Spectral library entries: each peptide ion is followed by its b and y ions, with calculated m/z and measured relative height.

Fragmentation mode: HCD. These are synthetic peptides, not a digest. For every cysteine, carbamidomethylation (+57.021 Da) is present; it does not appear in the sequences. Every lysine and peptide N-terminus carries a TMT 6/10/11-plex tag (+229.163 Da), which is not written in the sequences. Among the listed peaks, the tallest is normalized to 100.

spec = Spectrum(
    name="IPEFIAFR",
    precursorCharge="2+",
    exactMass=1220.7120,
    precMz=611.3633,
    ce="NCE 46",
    moz=[175.119, 322.187, 343.254, 393.224, 440.307, 506.309, 569.350, 653.377, 716.418, 782.420, 829.502, 879.472, 900.539],
    intensity=[100, 16, 95, 19, 3, 10, 69, 39, 46, 11, 8, 57, 2],
    ion=["y1", "y2", "b1", "y3", "b2", "y4", "b3", "y5", "b4", "y6", "b5", "y7", "b6"]
)

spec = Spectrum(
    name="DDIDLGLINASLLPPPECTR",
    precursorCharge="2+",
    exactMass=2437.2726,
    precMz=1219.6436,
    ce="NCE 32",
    moz=[175.119, 345.197, 436.197, 460.224, 573.308, 662.293, 688.335, 759.345, 801.419, 856.398, 858.441, 969.482, 971.525, 1082.566, 1084.609, 1169.598, 1198.652, 1240.635, 1269.689, 1354.678, 1356.721, 1467.762, 1469.805, 1582.889, 1637.868, 1750.952],
    intensity=[2, 5, 5, 20, 7, 4, 34, 13, 12, 100, 12, 9, 16, 3, 12, 5, 5, 3, 5, 8, 4, 4, 5, 13, 2, 2],
    ion=["y1", "b1", "y3", "b2", "b3", "y5", "b4", "y6", "b5", "y7", "b6", "y8", "b7", "y9", "b8", "y10", "b9", "y11", "b10", "y12", "b11", "y13", "b12", "b13", "y15", "y16"]
)

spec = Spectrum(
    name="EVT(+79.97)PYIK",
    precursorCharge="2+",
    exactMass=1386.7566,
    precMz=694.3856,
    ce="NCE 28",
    moz=[359.213, 376.276, 458.281, 489.360, 639.295, 652.423, 749.476, 899.411, 1012.495, 1029.558],
    intensity=[16, 27, 13, 7, 9, 2, 100, 2, 3, 1],
    ion=["b1", "y1", "b2", "y2", "b3", "y3", "y4", "b5", "b6", "y6"]
)

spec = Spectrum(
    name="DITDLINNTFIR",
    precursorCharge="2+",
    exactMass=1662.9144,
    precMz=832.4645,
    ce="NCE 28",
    moz=[175.119, 345.197, 458.281, 536.319, 559.329, 674.356, 764.405, 787.440, 877.489, 900.524, 990.573, 1014.567, 1105.600, 1206.648, 1229.657, 1319.732, 1489.810],
    intensity=[34, 57, 26, 6, 15, 100, 20, 25, 18, 26, 69, 8, 14, 32, 10, 24, 12],
    ion=["y1", "b1", "b2", "y4", "b3", "b4", "y6", "b5", "y7", "b6", "y8", "b7", "y9", "y10", "b9", "y11", "b11"]
)

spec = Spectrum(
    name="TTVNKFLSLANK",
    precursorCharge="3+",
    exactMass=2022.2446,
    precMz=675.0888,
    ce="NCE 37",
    moz=[331.218, 376.276, 432.266, 490.319, 501.821, 531.334, 561.356, 575.355, 631.897, 645.377, 674.440, 675.413, 731.955, 746.966, 761.472, 767.474, 824.495, 847.024, 874.556],
    intensity=[3, 3, 2, 4, 3, 2, 8, 7, 6, 1, 3, 100, 2, 2, 5, 2, 1, 2, 2],
    ion=["b1", "y1", "b2", "y2", "b5++", "b3", "y3", "b6++", "b7++", "b4", "y4", "b8++", "b9++", "y9++", "y5", "b10++", "b11++", "y11++", "y6"]
)

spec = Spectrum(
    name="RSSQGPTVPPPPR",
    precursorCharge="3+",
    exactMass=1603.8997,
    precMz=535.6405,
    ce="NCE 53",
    moz=[175.119, 185.116, 193.639, 233.642, 237.155, 272.172, 280.671, 331.703, 344.701, 369.224, 373.211, 386.271, 421.738, 459.264, 466.277, 472.262, 473.303, 521.796, 560.335, 563.330, 662.398, 688.394, 745.415, 842.468, 917.520, 943.516],
    intensity=[100, 3, 13, 11, 5, 53, 9, 3, 17, 83, 33, 12, 18, 5, 87, 23, 2, 2, 45, 34, 3, 16, 28, 4, 3, 6],
    ion=["y1", "y3++", "b1++", "y4++", "b2++", "y2", "b3++", "y6++", "b4++", "y3", "b5++", "b1", "b6++", "y9++", "y4", "b7++", "b2", "b8++", "b3", "y5", "y6", "b4", "b5", "b6", "y9", "b7"]
)